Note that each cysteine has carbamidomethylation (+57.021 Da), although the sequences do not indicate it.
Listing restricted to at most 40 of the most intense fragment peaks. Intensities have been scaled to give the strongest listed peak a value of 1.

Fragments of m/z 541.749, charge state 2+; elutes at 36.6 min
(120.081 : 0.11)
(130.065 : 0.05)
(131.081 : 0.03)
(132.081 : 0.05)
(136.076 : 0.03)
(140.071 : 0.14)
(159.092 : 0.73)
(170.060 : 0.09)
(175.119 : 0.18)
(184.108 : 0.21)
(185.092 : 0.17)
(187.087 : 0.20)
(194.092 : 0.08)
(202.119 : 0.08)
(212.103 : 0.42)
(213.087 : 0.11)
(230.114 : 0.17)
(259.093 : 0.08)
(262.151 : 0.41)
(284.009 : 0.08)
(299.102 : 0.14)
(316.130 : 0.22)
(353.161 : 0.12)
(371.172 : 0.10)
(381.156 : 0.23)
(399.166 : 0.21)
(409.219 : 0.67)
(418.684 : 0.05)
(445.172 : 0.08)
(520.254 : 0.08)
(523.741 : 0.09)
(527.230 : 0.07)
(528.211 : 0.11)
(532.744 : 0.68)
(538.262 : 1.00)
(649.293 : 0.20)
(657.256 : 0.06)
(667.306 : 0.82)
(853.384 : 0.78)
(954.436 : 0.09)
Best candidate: QTWEEFSR 99%
Calculated monoisotopic mass: 1081.4829 Da
Intensity explained: 80%
Backbone bonds with an ion: 7 of 7
Source protein: Signal recognition particle 9 kDa protein (SRP9, P49458)
Protein positions: 5-12
Neutral mass: 1081.483 Da
Stretches of unproven order: none
Matched peaks: 175.119 = y1, 262.151 = y2, 409.219 = y3, 538.262 = y4, 667.306 = y5, 853.384 = y6, 954.436 = y7, 230.114 = b2, 520.254 = y4-H2O, 649.293 = y5-H2O, 418.684 = y6-NH3^2, 212.103 = b2-H2O, 213.087 = b2-NH3, 399.166 = b3-NH3, 527.230 = b4-H2O, 528.211 = b4-NH3, 657.256 = b5-NH3, 202.119 = a2, 532.744 = precursor-H2O^2, 259.093 = int EE, 316.130 = int WE, 445.172 = int WEE, 120.081 = imm. F, 159.092 = imm. W

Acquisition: Sample source (organism): Homo sapiens. The peptide ions were fragmented by HCD.